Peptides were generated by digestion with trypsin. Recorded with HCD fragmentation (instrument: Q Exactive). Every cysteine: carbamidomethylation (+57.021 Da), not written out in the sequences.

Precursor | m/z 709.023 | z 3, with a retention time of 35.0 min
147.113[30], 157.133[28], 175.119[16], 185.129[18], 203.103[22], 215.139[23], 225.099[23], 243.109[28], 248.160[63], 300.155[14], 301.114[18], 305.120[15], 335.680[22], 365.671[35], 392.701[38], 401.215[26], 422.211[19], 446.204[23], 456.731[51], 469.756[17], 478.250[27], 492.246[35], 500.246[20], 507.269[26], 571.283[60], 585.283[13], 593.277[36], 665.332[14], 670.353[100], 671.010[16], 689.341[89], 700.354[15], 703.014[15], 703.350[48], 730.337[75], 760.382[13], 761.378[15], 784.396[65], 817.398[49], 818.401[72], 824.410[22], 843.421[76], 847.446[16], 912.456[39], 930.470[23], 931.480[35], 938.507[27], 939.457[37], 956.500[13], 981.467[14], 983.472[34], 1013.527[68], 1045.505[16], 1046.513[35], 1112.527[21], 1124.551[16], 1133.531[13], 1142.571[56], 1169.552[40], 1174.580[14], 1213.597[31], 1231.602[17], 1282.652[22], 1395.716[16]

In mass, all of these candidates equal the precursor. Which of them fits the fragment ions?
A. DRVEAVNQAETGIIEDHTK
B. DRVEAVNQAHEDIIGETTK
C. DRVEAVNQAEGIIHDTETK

C, DRVEAVNQAEGIIHDTETK. The b and y ion matches total 18 for A, 17 for B and 29 for C.

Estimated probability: 0.99
Fragment annotation: 670.353 is b6+; 843.421 is y7+; 730.337 is y6+; 1013.527 is y9+; 784.396 is b7+; 248.160 is y2+; 571.283 is b5+; 1142.571 is y10+; 456.731 is b8++; 703.350 is prec-NH3+++; 1169.552 is b11+; 912.456 is b8+; 392.701 is b7++; 939.457 is b17++; 593.277 is y5+; 365.671 is y6++; 492.246 is b9++; 1213.597 is y11+; 147.113 is y1+; 243.109 is internal NQ; 478.250 is y4+; 507.269 is y9++; 1282.652 is b12+; 335.680 is b6++; 824.410 is b15++; 1112.527 is b10+; 500.246 is b4+; 422.211 is y7++; 469.756 is y8-H2O++; 1124.551 is y10-H2O+; 1395.716 is b13+; 703.014 is prec-H2O+++; 981.467 is b18-NH3++; 300.155 is internal VEA; 956.500 is y8+; 585.283 is b11++